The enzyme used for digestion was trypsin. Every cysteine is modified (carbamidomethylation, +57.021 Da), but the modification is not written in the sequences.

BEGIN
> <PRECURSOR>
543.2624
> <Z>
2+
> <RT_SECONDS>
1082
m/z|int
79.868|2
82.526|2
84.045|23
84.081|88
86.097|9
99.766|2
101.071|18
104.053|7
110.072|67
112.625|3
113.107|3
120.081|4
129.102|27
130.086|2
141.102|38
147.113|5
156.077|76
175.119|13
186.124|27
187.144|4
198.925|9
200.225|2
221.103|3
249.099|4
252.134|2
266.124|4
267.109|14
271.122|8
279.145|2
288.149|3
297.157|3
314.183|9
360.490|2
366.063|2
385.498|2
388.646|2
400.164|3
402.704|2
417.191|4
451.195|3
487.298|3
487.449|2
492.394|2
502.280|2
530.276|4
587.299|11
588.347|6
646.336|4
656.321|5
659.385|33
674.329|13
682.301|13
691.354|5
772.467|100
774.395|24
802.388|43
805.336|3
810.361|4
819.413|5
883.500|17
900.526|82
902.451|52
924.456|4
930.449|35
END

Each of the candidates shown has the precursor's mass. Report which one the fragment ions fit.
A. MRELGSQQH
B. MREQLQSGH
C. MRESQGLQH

Final answer: A, MRELGSQQH.

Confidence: 0.99
Peak annotations: immonium E-H2O = 84.045 | immonium L/I = 86.097 | immonium Q = 101.071 | immonium M = 104.053 | immonium H = 110.072 | y1 = 156.077 | y2-H2O = 266.124 | y2-NH3 = 267.109 | b2-NH3 = 271.122 | b2 = 288.149 | b3-NH3 = 400.164 | b3 = 417.191 | a4 = 502.280 | b4 = 530.276 | b5 = 587.299 | a6 = 646.336 | b6-H2O = 656.321 | b6 = 674.329 | a7 = 774.395 | b7 = 802.388 | a8 = 902.451 | b8 = 930.449